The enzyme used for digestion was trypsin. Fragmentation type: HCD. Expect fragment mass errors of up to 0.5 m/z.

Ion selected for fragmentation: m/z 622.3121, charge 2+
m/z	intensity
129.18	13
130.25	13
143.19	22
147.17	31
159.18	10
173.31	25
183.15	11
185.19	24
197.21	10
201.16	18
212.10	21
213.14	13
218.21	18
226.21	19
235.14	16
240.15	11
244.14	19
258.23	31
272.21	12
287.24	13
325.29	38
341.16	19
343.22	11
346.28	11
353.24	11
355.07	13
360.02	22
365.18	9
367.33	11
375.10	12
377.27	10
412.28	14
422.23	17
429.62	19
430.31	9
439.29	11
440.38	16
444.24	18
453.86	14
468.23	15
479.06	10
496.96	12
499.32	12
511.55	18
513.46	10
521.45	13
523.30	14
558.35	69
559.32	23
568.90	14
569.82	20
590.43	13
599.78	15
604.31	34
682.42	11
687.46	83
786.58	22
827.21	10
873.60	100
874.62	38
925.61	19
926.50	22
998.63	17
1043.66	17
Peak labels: 147.17 = y1 +K; 218.21 = y2 +A; 558.35 = y5 +PQD; 687.46 = y6 +E; 786.58 = y7 +V; 873.60 = y8 +S; 1043.66 = y10 +GL; 201.16 = b2 +EA; 258.23 = b3 +G; 129.18 = y1-H2O; 183.15 = b2-H2O; 240.15 = b3-H2O; 353.24 = b4-H2O; 440.38 = b5-H2O; 343.22 = a4; 430.31 = a5; 559.32 = y5 M+1; 874.62 = y8 M+1
ID: EAGLSVEPQDAK
Confidence: 0.99
Modified residues: none
Theoretical neutral mass: 1242.6092 Da
Error: +0.4 ppm
Share of listed intensity explained: 42%
Bonds covered: 8 of 11
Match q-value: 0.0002
Protein: Probable manganese-dependent inorganic pyrophosphatase (ppaC, Q9RRB7)
Residues: 126-137
Species: Deinococcus radiodurans
Neutral mass: 1242.610 Da